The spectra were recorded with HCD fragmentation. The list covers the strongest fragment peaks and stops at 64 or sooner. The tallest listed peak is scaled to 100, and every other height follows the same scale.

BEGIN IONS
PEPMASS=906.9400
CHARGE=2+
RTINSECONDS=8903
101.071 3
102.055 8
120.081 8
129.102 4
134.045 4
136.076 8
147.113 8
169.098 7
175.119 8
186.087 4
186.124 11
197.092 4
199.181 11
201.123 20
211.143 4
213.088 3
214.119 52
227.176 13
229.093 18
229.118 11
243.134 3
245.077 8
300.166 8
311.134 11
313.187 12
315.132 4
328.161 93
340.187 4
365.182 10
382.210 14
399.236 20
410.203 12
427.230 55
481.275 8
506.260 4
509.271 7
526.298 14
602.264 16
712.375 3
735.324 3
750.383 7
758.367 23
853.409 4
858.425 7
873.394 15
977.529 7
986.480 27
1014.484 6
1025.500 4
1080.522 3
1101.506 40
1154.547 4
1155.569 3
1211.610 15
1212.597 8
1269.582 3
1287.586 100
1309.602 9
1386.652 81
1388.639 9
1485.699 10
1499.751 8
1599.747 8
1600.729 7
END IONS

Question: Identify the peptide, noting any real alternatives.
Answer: VNNVVWDLDRPLEED
Certainty: high, 99%
Runners-up: -

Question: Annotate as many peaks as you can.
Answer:
102.06	imm(E)
134.05	y1
186.12	a2
197.09	b2-NH3
201.12	int DL-CO
211.14	int PL
214.12	b2
229.09	int NN
229.12	int DL
243.13	int LE
245.08	y2-H2O
300.17	a3
311.13	b3-NH3
313.19	int NVV
328.16	b3
340.19	int PLE
399.24	a4
410.20	b4-NH3
427.23	b4
509.27	b5-NH3
526.30	b5
602.26	y5
712.38	b6
758.37	y6
873.39	y7
986.48	y8
1101.51	y9
1211.61	b10
1269.58	y10-H2O
1287.59	y10
1386.65	y11